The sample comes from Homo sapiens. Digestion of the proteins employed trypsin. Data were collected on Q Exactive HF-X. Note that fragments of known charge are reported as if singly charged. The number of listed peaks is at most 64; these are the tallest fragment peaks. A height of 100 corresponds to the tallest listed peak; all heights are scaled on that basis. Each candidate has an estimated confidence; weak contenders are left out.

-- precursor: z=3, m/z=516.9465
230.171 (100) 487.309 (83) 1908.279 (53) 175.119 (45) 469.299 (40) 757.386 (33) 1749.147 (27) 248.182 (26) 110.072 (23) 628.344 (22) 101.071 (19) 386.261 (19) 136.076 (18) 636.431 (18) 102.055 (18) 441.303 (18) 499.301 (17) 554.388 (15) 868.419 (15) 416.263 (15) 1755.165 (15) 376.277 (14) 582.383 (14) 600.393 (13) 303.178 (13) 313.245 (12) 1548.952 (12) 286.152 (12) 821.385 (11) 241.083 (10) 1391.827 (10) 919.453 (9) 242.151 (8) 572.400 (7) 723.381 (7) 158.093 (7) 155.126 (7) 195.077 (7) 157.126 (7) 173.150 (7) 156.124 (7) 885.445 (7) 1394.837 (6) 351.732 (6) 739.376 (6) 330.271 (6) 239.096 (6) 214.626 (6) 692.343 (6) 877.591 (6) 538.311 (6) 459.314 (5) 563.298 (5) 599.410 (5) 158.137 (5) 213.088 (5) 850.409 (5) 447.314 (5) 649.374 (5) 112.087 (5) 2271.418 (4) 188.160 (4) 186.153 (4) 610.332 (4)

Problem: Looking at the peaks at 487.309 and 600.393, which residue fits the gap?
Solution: The gap comes to 113.084. The residue that fits is leucine or isoleucine (L/I), residue mass 113.084.

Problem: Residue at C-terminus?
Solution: Arginine (R).

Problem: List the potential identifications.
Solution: EK[+229.1629]LQEEM[+15.9949]LQR, 99%

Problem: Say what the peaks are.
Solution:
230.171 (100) [tag ion] 487.309 (83) [b2] 1908.279 (53) [unknown] 175.119 (45) [y1] 469.299 (40) [b2-H2O] 757.386 (33) [y6-CH4SO] 1749.147 (27) [unknown] 248.182 (26) [unknown] 110.072 (23) [unknown] 628.344 (22) [y5-CH4SO] 101.071 (19) [immonium Q] 386.261 (19) [unknown] 136.076 (18) [unknown] 636.431 (18) [unknown] 102.055 (18) [a1] 441.303 (18) [unknown] 499.301 (17) [y4-CH4SO] 554.388 (15) [unknown] 868.419 (15) [unknown] 416.263 (15) [y3] 1755.165 (15) [unknown] 376.277 (14) [unknown] 582.383 (14) [b3-H2O] 600.393 (13) [b3] 303.178 (13) [y2] 313.245 (12) [unknown] 1548.952 (12) [unknown] 286.152 (12) [y2-NH3] 821.385 (11) [y6] 241.083 (10) [unknown] 1391.827 (10) [unknown] 919.453 (9) [unknown] 242.151 (8) [unknown] 572.400 (7) [a3] 723.381 (7) [unknown] 158.093 (7) [y1-NH3] 155.126 (7) [unknown] 195.077 (7) [unknown] 157.126 (7) [unknown] 173.150 (7) [unknown] 156.124 (7) [unknown] 885.445 (7) [y7-CH4SO] 1394.837 (6) [unknown] 351.732 (6) [unknown] 739.376 (6) [unknown] 330.271 (6) [unknown] 239.096 (6) [unknown] 214.626 (6) [unknown] 692.343 (6) [y5] 877.591 (6) [unknown] 538.311 (6) [unknown] 459.314 (5) [a2] 563.298 (5) [y4] 599.410 (5) [int K[+229.1629]LQ] 158.137 (5) [unknown] 213.088 (5) [unknown] 850.409 (5) [unknown] 447.314 (5) [unknown] 649.374 (5) [unknown] 112.087 (5) [immonium R-NH3] 2271.418 (4) [unknown] 188.160 (4) [unknown] 186.153 (4) [unknown] 610.332 (4) [unknown]

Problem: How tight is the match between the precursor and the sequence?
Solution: The deviation from the calculated m/z of 516.9466 is -0.2 ppm.

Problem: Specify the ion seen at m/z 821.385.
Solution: mz=821.385; ion=y6; description=the last 6 residues (EEMLQR), charge 1+

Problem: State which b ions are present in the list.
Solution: b2 and b3.

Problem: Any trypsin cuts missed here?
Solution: The enzyme failed to cut after K2, giving a count of 1.